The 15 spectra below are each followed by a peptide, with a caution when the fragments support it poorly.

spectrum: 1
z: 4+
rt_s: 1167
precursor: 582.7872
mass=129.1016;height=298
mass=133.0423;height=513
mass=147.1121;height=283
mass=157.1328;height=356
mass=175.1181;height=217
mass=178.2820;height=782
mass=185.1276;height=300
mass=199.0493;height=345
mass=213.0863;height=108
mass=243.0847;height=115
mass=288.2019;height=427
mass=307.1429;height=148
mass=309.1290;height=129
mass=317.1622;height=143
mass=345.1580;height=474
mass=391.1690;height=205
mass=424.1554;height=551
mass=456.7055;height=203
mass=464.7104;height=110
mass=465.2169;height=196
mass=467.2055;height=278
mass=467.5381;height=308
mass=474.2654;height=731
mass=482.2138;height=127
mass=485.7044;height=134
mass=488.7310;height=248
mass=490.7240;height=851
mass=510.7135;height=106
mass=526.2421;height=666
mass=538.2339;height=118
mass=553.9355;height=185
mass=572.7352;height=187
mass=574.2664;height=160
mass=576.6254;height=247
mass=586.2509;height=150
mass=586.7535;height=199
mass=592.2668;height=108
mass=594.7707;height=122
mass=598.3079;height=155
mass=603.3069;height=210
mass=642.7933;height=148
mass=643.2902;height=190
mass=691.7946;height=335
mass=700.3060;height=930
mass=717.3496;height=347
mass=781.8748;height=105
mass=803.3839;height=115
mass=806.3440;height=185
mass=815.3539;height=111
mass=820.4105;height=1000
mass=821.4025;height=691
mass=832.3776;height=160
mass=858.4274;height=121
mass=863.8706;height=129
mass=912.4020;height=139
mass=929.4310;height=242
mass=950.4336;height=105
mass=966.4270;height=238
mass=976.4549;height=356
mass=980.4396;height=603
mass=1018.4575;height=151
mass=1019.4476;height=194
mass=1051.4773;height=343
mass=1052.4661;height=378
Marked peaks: none made
Suggested sequence: not identified

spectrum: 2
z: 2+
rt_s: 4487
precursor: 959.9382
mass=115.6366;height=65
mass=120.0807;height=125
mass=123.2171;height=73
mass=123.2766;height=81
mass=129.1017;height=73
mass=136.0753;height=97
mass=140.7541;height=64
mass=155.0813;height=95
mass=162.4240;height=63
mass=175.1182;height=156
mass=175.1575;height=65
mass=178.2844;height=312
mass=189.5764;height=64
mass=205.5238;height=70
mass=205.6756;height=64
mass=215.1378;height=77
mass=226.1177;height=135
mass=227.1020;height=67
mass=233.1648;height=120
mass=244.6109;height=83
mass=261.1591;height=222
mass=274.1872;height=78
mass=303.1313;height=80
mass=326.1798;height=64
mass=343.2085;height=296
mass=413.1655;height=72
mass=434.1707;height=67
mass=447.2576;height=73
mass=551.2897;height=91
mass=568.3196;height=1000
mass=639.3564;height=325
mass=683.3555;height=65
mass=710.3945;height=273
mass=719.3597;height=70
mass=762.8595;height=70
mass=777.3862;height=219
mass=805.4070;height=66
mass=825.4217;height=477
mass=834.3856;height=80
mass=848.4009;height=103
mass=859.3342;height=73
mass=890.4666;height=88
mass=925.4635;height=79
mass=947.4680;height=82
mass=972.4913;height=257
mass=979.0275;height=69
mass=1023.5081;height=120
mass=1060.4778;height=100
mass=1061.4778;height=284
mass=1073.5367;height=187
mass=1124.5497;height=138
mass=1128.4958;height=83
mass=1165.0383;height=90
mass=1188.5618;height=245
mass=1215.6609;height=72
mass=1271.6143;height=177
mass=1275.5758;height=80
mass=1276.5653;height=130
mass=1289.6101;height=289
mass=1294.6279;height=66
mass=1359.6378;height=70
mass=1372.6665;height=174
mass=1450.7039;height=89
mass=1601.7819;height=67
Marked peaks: none made
Suggested sequence: no confident match

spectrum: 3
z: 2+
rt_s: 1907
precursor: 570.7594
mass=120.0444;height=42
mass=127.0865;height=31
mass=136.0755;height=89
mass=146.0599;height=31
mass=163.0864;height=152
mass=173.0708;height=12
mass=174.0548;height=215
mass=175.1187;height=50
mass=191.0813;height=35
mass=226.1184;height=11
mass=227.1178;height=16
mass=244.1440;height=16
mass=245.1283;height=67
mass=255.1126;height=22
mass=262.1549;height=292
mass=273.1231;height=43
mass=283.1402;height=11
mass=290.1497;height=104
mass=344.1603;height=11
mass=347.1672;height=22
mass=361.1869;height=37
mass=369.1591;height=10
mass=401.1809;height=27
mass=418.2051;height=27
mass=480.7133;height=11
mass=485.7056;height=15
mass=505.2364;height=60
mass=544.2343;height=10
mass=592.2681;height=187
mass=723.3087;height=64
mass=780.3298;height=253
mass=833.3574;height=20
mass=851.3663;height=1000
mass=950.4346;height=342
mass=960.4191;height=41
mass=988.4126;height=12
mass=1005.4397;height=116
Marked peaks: none made
Suggested sequence: no peptide assigned

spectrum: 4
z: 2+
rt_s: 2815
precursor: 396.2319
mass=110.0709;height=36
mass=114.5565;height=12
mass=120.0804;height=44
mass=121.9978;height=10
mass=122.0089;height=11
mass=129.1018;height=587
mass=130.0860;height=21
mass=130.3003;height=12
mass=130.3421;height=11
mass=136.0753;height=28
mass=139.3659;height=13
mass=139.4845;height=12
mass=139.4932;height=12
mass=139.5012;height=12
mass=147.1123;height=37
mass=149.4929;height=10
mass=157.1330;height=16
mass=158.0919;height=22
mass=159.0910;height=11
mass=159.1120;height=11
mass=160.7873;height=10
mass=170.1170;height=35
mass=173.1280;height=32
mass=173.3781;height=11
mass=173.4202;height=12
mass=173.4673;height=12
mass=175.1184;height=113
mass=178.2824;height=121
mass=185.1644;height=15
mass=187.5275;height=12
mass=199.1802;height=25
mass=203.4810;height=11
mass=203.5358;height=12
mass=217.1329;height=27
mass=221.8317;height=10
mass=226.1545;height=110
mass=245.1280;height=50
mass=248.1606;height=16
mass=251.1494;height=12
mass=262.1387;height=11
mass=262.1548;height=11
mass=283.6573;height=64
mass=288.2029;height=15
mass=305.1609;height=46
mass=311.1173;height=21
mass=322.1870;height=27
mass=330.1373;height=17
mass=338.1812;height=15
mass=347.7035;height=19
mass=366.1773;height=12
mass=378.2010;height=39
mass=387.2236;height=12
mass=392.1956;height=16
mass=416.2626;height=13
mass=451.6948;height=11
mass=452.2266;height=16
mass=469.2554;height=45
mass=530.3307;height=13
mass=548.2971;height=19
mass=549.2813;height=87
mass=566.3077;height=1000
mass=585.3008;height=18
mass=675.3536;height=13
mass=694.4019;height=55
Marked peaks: none made
Suggested sequence: no reliable match

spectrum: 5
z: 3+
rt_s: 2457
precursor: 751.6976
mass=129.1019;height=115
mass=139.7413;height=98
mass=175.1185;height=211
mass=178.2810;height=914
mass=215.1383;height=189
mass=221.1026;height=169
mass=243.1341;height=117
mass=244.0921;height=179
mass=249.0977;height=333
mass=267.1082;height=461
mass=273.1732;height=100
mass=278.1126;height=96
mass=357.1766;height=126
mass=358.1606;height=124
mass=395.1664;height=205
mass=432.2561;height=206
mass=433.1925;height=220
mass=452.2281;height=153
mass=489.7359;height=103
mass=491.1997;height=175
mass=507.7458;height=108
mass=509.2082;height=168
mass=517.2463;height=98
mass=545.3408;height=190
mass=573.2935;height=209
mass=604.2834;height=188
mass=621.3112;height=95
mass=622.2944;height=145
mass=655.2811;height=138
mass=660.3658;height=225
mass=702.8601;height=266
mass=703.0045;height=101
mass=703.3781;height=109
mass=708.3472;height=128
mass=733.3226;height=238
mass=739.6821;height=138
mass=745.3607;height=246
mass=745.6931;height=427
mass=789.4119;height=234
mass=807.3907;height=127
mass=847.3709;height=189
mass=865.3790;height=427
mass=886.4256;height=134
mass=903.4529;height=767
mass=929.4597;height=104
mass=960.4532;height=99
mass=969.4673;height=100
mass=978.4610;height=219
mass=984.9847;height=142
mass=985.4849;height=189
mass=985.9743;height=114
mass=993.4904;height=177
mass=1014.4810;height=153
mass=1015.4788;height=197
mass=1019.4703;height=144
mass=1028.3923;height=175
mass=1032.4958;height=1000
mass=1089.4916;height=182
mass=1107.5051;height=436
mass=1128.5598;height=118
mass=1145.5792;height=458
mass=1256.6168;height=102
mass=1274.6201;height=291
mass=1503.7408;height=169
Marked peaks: none made
Suggested sequence: not identified

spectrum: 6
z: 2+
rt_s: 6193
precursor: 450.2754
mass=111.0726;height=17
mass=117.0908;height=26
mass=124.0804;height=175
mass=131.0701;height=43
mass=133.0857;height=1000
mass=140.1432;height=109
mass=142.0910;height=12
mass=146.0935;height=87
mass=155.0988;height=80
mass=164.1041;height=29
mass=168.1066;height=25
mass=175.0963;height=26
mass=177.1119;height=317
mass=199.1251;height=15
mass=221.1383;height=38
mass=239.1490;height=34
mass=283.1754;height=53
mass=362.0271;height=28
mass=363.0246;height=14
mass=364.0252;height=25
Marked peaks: none made
Suggested sequence: unidentified

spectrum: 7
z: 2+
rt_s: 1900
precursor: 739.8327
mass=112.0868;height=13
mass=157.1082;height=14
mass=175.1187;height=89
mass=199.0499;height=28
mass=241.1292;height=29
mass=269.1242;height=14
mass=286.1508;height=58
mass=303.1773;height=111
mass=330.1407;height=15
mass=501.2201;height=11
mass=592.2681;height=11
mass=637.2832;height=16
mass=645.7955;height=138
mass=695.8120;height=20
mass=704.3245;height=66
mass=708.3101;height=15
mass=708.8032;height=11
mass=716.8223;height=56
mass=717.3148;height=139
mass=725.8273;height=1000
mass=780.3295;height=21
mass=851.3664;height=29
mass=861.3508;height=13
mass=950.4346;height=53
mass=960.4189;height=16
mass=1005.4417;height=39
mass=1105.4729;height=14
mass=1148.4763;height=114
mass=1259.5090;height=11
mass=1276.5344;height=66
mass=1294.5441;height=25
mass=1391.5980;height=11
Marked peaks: 112.09: R-17 immonium, 157.11: y1-18, 175.12: y1, 592.27: b6, 637.28: y7, 1391.60: y14
Suggested sequence: SSSRSSSYSGSGSSR
Estimated confidence: favoured

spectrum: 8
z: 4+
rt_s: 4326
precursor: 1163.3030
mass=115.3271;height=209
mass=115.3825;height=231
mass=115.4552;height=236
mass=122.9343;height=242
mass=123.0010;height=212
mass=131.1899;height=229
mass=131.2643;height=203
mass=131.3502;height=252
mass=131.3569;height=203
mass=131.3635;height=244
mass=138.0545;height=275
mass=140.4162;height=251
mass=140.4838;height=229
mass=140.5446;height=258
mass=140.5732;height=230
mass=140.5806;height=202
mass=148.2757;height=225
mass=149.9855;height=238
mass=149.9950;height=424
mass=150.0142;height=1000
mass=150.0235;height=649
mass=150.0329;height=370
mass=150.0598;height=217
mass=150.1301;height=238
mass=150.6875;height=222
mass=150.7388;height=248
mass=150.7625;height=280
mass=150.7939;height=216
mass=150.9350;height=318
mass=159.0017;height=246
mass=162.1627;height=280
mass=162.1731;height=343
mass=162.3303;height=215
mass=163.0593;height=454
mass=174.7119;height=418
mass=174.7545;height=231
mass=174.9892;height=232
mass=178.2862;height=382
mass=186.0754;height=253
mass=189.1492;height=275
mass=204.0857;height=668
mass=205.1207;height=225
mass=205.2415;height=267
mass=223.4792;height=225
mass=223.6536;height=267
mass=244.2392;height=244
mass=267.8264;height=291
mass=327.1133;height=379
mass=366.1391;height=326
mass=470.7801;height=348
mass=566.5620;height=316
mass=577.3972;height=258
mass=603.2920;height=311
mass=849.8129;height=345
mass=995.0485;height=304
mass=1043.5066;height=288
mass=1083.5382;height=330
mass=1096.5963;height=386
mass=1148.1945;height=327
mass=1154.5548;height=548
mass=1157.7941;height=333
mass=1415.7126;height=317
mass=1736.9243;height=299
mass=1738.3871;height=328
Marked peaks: none made
Suggested sequence: no peptide assigned

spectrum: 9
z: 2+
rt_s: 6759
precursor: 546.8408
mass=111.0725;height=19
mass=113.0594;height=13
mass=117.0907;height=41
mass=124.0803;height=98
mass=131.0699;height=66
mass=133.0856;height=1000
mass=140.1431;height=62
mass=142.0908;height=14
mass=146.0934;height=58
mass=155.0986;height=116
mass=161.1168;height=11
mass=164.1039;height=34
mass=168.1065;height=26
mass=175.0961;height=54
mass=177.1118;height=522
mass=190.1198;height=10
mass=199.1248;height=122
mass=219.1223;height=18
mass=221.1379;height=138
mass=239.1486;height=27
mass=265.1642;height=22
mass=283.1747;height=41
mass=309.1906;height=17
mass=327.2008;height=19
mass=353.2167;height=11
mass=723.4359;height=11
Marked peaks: none made
Suggested sequence: unassigned

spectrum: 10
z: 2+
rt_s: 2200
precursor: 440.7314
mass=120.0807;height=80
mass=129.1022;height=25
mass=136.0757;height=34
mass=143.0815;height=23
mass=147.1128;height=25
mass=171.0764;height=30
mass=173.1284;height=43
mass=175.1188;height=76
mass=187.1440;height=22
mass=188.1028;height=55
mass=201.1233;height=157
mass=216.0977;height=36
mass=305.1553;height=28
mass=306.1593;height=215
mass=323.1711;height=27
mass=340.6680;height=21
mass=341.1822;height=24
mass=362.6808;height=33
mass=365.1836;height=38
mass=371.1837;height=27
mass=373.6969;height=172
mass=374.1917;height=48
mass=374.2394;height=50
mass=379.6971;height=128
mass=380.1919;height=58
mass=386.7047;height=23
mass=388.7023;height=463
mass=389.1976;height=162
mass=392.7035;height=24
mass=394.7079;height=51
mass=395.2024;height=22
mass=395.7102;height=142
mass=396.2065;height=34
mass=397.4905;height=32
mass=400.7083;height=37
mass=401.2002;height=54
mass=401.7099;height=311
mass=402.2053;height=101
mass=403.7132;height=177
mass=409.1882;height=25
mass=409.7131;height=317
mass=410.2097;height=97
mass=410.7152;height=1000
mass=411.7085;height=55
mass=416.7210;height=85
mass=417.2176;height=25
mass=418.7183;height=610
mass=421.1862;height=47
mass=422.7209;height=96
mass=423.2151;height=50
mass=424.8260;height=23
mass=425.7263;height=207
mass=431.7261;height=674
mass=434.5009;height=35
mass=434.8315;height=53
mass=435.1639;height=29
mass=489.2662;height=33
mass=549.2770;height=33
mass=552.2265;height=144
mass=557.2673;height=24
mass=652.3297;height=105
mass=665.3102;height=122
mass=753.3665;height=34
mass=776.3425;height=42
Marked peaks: none made
Suggested sequence: not identified

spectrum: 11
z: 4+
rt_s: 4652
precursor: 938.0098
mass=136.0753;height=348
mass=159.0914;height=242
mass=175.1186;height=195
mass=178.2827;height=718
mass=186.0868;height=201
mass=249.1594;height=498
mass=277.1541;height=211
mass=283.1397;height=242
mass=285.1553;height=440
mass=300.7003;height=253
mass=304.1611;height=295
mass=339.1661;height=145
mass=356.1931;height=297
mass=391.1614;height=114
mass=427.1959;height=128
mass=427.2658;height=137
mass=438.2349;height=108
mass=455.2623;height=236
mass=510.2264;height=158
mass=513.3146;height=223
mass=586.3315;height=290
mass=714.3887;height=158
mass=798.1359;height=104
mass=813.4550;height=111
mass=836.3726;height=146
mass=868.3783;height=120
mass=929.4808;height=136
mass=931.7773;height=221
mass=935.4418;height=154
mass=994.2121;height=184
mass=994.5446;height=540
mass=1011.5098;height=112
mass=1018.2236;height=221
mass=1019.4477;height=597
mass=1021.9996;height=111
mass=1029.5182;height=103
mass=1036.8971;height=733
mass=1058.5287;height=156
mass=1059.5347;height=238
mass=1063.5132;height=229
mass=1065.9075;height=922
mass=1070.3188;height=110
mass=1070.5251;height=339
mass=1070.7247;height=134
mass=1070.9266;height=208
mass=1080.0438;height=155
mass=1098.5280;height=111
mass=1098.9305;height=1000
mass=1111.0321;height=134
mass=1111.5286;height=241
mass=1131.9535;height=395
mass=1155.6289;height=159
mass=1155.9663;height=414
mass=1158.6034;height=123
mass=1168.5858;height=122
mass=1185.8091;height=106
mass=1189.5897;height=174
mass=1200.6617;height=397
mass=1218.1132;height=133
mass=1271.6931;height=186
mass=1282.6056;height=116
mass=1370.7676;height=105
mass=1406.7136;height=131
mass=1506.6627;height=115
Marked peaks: 136.08: Y immonium, 175.12: y1, 186.09: b2, 285.16: b3, 300.70: y5(2+), 339.17: b4-17, 356.19: b4, 427.27: a5, 438.23: b5-17, 455.26: b5, 929.48: y17-17(2+), 994.21: y28(3+), 994.54: y28(3+) M+1, 1036.90: y30(3+), 1065.91: y31(3+), 1098.93: y32(3+), 1131.95: y33(3+), 1155.63: y34(3+), 1155.97: y34(3+) M+1
Suggested sequence: ANVAVVSGAPLQGLVARPSSINYMVAPVTGNDVGIRR
Estimated confidence: probable
Explained intensity: 43%; Bond coverage: 9 of 36; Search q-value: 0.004; From protein: Isoform 2 of Syntenin-1 (SDCBP, O00560-2); Species: Homo sapiens

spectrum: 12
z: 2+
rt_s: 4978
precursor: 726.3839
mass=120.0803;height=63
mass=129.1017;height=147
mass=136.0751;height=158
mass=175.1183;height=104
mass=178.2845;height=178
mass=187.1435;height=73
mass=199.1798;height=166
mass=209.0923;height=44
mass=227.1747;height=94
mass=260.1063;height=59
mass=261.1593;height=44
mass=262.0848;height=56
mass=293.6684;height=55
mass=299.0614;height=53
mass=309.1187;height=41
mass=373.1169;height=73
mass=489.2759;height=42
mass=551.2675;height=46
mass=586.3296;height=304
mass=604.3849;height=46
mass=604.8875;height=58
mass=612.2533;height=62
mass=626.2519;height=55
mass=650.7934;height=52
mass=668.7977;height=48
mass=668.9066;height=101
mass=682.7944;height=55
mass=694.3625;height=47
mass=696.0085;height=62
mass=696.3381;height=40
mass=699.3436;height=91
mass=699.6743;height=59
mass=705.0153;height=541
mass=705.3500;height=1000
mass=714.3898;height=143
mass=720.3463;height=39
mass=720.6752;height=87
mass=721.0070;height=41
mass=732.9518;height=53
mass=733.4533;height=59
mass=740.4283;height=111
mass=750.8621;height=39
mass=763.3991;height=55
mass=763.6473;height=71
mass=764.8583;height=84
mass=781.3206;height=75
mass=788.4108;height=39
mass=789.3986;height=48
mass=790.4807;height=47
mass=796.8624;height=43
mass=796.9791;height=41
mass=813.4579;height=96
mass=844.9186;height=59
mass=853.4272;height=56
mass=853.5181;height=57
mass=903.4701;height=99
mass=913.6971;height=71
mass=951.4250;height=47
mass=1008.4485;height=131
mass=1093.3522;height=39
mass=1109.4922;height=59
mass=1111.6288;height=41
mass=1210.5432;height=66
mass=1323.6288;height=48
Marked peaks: none made
Suggested sequence: none found

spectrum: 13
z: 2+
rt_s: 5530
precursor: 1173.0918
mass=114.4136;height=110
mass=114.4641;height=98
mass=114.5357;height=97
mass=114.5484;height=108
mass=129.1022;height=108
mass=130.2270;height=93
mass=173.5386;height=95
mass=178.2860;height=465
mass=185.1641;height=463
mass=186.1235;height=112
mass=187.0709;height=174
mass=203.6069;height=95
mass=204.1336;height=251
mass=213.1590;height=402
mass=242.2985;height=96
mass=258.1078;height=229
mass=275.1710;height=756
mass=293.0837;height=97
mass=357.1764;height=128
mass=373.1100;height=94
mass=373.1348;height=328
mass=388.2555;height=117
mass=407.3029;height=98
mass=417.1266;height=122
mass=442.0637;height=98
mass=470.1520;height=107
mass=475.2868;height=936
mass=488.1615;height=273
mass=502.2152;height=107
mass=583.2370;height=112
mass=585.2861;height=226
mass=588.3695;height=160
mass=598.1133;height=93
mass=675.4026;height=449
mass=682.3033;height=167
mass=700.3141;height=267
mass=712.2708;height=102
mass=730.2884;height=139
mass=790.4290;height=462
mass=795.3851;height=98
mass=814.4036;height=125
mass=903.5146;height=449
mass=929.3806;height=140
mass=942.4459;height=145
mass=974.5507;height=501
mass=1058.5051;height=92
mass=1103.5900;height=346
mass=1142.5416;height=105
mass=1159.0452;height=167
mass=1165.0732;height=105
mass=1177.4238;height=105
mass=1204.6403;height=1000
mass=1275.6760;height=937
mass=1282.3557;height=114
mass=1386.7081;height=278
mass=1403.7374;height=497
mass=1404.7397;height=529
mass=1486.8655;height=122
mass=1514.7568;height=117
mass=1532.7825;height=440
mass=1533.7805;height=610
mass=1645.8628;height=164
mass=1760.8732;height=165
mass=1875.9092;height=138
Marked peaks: none made
Suggested sequence: not identified

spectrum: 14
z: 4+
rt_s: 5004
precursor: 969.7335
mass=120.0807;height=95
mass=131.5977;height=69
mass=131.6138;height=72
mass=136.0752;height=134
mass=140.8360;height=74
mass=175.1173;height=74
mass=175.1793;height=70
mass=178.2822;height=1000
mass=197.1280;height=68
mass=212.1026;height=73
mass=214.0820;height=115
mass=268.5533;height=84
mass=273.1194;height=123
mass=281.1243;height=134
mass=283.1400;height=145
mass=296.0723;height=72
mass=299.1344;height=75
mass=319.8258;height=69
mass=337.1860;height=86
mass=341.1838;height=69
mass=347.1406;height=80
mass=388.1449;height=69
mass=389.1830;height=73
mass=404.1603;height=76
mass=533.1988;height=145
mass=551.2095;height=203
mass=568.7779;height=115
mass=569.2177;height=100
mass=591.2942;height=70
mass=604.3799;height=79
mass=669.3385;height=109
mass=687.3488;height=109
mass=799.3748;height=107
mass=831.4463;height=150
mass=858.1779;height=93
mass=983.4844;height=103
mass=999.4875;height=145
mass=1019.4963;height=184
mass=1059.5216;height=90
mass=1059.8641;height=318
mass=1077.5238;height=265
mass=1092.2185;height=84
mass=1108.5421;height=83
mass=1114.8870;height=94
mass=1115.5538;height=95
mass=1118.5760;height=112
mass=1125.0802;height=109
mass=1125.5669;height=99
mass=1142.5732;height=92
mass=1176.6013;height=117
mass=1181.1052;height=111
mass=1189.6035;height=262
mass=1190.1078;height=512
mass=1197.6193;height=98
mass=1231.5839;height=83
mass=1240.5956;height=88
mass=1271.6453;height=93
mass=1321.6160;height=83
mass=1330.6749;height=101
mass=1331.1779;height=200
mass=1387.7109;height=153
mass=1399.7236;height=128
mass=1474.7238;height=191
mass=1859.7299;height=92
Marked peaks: none made
Suggested sequence: unidentified

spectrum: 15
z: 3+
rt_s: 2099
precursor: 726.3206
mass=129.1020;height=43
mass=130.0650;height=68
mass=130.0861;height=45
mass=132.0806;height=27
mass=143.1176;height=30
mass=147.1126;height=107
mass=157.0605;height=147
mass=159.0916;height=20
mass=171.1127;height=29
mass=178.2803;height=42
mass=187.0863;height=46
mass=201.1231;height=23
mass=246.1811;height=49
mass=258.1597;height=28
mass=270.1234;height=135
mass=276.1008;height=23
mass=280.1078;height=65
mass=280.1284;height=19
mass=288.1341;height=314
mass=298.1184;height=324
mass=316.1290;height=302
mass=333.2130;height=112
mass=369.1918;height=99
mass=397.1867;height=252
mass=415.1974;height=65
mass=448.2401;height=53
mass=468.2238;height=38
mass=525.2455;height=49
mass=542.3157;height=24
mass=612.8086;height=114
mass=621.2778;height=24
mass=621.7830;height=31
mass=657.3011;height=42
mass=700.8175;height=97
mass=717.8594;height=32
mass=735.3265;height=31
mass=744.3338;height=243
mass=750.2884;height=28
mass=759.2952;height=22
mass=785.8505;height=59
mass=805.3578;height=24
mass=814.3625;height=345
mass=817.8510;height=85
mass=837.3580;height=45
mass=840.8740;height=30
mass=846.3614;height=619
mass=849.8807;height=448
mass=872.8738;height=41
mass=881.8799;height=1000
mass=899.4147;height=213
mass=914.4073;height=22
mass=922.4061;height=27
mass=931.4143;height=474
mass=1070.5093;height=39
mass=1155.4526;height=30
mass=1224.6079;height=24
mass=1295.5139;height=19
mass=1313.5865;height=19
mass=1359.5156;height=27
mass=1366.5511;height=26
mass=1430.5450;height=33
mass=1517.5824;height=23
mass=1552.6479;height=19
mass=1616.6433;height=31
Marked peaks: none made
Suggested sequence: no reliable match

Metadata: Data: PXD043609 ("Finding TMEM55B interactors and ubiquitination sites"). Sample species: Homo sapiens. The sample: strain: U2OS; material: cells; genotype: overexpression of TMEM55B-GFP; extract: GFP immunoprecipitation, gel bands. Proteins were subjected to digestion with trypsin. The measurements used Orbitrap Fusion Lumos as the mass spectrometer and HCD for fragmentation.